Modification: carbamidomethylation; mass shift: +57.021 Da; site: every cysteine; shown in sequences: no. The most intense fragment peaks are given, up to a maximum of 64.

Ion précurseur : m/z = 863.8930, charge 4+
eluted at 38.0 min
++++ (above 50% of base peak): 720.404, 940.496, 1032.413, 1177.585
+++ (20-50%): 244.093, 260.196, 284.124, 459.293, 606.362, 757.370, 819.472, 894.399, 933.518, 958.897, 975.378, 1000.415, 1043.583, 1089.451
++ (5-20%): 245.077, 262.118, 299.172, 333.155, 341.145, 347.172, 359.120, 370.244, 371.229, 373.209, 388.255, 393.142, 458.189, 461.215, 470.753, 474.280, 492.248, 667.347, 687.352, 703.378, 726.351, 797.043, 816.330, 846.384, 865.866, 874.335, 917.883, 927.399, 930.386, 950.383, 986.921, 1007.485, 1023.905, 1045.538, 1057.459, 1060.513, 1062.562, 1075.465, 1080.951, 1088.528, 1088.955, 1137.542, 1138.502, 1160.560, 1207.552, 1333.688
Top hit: NDYDQTHTPM[Oxidation]FHQVEGM[Oxidation]LVDENVNFAQLK
Confidence: firm, 99%
Modifications: oxidation on M10 and oxidation on M17; Monoisotopic mass: 3451.5449 Da; Error: -0.6 ppm; From protein: Phenylalanine--tRNA ligase alpha subunit (pheS, B6EN08); Organism: Aliivibrio salmonicida; Order not fixed by the main ion series: N1-Y3, D4-H7, P9-Q13, L28-K29
Labelled peaks:
244.093 → DQ internal
245.077 → DE internal
260.196 → y_2+
262.118 → NF internal
333.155 → NFA internal
347.172 → FAQ internal
359.120 → DEN internal
370.244 → y_3-H2O+
371.229 → y_3-NH3+
388.255 → y_3+
393.142 → b_3+
458.189 → VDEN internal
459.293 → y_4+
461.215 → NFAQ internal
606.362 → y_5+
703.378 → y_6-NH3+
720.404 → y_6+
816.330 → b_13++
819.472 → y_7+
865.866 → b_14++
874.335 → b_7+
930.386 → b_15++
933.518 → y_8+
950.383 → b_16-NH3++
958.897 → b_16++
975.378 → b_8+
1023.905 → b_17-NH3++
1032.413 → b_17++
1045.538 → y_9-NH3+
1062.562 → y_9+
1088.955 → b_18++
1089.451 → b_18++ 13C
1160.560 → y_10-NH3+
1177.585 → y_10+

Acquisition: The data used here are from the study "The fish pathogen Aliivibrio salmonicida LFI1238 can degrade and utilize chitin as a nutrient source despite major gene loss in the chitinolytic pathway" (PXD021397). Species: Aliivibrio salmonicida LFI1238. Cultures in minimal medium with 1% beta-chitin harvested at mid-exponential phase; supernatant, pellet and chitin-bound fractions; BugBuster lysis, TCA precipitation, short SDS-gel cleanup, in-gel trypsin digestion, C18 ZipTip; label-free LC-MS/MS on Q Exactive. Conditions of this sample: strain: LFI1238; medium: minimal medium with 1% beta-chitin as sole carbon source; time: mid-exponential phase. Protein cleavage by trypsin. Mass spectrometer Q Exactive, fragmentation HCD.